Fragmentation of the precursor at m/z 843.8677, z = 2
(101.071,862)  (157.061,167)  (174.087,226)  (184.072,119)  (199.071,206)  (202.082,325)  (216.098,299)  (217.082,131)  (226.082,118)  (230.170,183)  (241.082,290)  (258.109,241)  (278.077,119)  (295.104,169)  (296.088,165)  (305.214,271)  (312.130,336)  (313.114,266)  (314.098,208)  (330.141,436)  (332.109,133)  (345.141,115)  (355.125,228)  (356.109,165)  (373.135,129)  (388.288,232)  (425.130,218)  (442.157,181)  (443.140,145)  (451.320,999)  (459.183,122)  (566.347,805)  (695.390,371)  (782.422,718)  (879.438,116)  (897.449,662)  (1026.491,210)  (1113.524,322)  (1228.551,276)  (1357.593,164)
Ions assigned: 451.320 y1; 566.347 y2; 695.390 y3; 782.422 y4; 897.449 y5; 1026.491 y6; 1113.524 y7; 1228.551 y8; 1357.593 y9; 202.082 b2; 330.141 b3; 459.183 b4; 879.438 y5-H2O; 184.072 b2-H2O; 312.130 b3-H2O; 313.114 b3-NH3; 442.157 b4-NH3; 174.087 a2; 199.071 internal SE-H2O; 216.098 internal SQ; 217.082 internal SE; 258.109 internal QE; 314.098 internal EDS-H2O; 332.109 internal EDS; 345.141 internal SQE; 355.125 internal QED-H2O; 373.135 internal QED; 101.071 imm. Q; 305.214 intact tag
Matches:
* NSQEDSEDSEDK(+304.21) 0.99
Cleavages seen: 10 of 11
Protein: Nuclear ubiquitous casein and cyclin-dependent kinase substrate 1 (NUCKS1, Q9H1E3)
Location: 53-64
Measured neutral mass: 1685.721 Da
Order not fixed by the main ion series: N1-S2

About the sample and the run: The sample was sourced from Homo sapiens. Sample details: strain: PC3; fraction: 5. Digestion was done with trypsin. Setup: Q Exactive, HCD.